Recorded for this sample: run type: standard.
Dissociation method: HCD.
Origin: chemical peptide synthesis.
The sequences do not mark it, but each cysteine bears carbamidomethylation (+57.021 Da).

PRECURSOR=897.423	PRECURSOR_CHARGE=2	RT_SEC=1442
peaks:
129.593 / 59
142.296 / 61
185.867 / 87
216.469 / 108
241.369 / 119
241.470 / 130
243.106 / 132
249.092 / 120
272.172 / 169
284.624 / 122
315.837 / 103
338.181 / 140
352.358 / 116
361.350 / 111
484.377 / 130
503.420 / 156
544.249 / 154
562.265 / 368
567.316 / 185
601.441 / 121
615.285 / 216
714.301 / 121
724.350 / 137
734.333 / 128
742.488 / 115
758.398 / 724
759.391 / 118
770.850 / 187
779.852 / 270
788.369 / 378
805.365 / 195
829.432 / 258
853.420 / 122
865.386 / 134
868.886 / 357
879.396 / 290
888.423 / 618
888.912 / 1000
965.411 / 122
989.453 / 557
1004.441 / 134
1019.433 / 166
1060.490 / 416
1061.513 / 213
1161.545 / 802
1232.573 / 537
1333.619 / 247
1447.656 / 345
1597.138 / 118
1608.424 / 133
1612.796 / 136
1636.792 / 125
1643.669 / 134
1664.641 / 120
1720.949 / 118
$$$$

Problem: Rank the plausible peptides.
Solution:
#1 AFQNTATACAPVSHYR (almost certain)

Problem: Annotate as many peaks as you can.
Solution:
- y2, 338.181
- b5-H2O, 544.249
- b5, 562.265
- b6-H2O, 615.285
- y13 2+, 724.350
- b7, 734.333
- y6, 758.398
- y14-NH3 2+, 779.852
- y14 2+, 788.369
- y7, 829.432
- parent-H2O 2+, 888.423
- parent-NH3 2+, 888.912
- b9, 965.411
- y8, 989.453
- b10-NH3, 1019.433
- y9, 1060.490
- y10, 1161.545
- b12, 1232.573
- y12, 1333.619
- y13, 1447.656

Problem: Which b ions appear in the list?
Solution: b5, b7, b9 and b12.

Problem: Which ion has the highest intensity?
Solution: It is parent-NH3 2+ at m/z 888.912: the whole peptide after loss of ammonia.

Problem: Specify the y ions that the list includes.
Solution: y2, y6, y7, y8, y9, y10, y12, y13 and y14.